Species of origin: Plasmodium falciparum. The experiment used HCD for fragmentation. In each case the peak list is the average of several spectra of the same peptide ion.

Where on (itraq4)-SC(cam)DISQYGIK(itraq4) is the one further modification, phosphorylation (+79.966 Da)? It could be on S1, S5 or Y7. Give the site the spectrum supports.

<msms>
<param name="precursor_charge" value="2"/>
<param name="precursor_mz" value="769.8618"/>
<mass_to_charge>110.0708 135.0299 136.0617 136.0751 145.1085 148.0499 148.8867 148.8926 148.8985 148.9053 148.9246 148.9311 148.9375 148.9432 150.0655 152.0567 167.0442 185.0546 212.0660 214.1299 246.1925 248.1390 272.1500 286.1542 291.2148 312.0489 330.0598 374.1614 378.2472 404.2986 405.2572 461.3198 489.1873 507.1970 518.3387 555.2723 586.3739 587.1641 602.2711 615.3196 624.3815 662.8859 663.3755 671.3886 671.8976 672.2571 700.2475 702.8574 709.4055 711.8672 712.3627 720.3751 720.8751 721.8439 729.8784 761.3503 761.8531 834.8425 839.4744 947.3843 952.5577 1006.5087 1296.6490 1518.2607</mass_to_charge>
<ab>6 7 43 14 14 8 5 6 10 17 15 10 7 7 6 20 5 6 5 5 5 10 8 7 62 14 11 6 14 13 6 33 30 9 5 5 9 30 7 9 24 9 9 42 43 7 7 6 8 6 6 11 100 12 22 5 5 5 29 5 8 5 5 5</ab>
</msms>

For b3 at 587.1641, y6 at 839.4744 and y7 at 952.5577, S1 gives a match and placement on S5 gives none. Take b3 at 587.1641, y4 at 624.3815 and y6 at 839.4744: this evidence fits S1 and not Y7. The modification is on S1: (itraq4)-S(ph)C(cam)DISQYGIK(itraq4).

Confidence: 0.99
Interpreted peaks:
immonium Y	136.0751
intact tag	145.1085
y1	291.2148
b2-98	374.1614
y2	404.2986
y3	461.3198
b3-98	489.1873
b3	587.1641
b4-98	602.2711
y4	624.3815
a4	672.2571
b4	700.2475
precursor-98(2+)	720.8751
precursor-17(2+)	761.3503
precursor-17(2+) isotope	761.8531
y6	839.4744
y7	952.5577